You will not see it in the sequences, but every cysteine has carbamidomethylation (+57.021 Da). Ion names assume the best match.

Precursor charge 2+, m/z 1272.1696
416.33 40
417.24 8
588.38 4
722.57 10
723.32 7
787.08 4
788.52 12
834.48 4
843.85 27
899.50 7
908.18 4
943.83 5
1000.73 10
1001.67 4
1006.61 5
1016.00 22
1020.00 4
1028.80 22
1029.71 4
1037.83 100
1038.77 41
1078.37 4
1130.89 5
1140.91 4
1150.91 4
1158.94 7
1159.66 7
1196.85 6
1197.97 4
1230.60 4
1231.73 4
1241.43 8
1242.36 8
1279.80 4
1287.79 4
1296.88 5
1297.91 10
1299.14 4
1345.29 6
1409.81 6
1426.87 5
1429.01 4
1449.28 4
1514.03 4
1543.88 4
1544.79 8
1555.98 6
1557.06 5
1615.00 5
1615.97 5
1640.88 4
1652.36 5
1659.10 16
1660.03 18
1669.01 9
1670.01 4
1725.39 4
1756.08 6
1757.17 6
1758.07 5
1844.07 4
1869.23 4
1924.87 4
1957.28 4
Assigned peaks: {"y4": 416.33, "y4 isotope": 417.24, "y6": 588.38, "y14²⁺": 722.57, "y15²⁺": 787.08, "y8": 788.52, "y16²⁺": 843.85, "y17²⁺": 908.18, "y10": 1000.73, "y10 isotope": 1001.67, "y20-H2O²⁺": 1028.80, "y20²⁺": 1037.83, "y22²⁺": 1130.89, "y12-NH3": 1196.85, "y12-NH3 isotope": 1197.97, "y13-H2O": 1296.88, "y13-NH3": 1297.91, "y14-NH3": 1426.87, "b15": 1543.88, "y15-NH3": 1555.98, "y15-NH3 isotope": 1557.06, "a16": 1615.00, "y16-NH3": 1669.01, "y16-NH3 isotope": 1670.01, "b17": 1756.08, "b17 isotope": 1757.17}
Leading candidate: ILGADTSAELEETGRVLSIGDGIAR
Reliability: confident
Mods: none
Elemental formula: C107H183N31O40
Calculated monoisotopic mass: 2542.3239 Da
Error: +0.3 ppm
Matched intensity: 55%
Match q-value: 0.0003
Measured neutral mass: 2542.325 Da
Order taken from the database: I1-G3, A4-D5, T6-A8, E12-R15, V16-L17, S18-I19, G20-D21, G22-R25

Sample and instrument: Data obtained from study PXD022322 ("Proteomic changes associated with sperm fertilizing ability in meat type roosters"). This sample is of Gallus gallus origin. Sample conditions: material: spermatozoa. The proteins underwent trypsin digestion. The data come from LTQ Orbitrap Velos. Low-resolution MS/MS; allow 0.5 m/z on fragment masses.